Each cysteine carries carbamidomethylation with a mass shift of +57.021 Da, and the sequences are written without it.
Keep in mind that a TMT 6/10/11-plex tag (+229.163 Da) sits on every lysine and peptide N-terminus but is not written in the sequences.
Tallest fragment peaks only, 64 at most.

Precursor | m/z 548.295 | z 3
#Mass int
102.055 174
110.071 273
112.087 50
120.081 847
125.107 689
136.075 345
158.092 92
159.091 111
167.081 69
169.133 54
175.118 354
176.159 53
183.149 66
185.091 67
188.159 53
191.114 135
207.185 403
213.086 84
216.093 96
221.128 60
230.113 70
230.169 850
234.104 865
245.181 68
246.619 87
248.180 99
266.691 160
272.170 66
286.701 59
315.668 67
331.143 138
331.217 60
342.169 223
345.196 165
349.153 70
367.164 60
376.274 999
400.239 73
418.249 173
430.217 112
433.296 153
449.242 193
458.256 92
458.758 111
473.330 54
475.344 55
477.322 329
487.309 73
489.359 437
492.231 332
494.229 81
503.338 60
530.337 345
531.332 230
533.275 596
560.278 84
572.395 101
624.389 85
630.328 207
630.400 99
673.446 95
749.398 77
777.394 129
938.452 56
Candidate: TSDPFETM[Oxidation]LK
Reliability: firm
Modifications: oxidation on M8 | Formula: C67[13C]8H121N13[15N]2O23S | Matched intensity: 39% | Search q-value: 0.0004 | Taxon: Mus musculus | Observed mass: 1641.863 Da | Residues the ladder does not order: E6-M8
What each peak is:
102.055  imm E
120.081  imm F
230.169  whole tag
245.181  y2 2+
331.217  b1
376.274  y1
400.239  b2-H2O
418.249  b2
489.359  y2
533.275  b3
572.395  y3-CH4SO
630.328  b4
673.446  y4-CH4SO
749.398  a5
777.394  b5

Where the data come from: organism=Mus musculus. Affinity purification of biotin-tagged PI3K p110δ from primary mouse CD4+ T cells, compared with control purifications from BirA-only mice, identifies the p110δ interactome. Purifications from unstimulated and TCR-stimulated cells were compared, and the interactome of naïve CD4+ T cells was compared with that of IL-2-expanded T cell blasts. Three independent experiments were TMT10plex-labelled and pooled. Sample details: material: CD4+ T cell blasts; extract: streptavidin affinity purification; mixed: p110δ-AviTag vs control pull-down, unstimulated vs TCR-stimulated. Proteolytic enzyme: trypsin. The instrument was Q Exactive Plus, and the fragmentation method was HCD.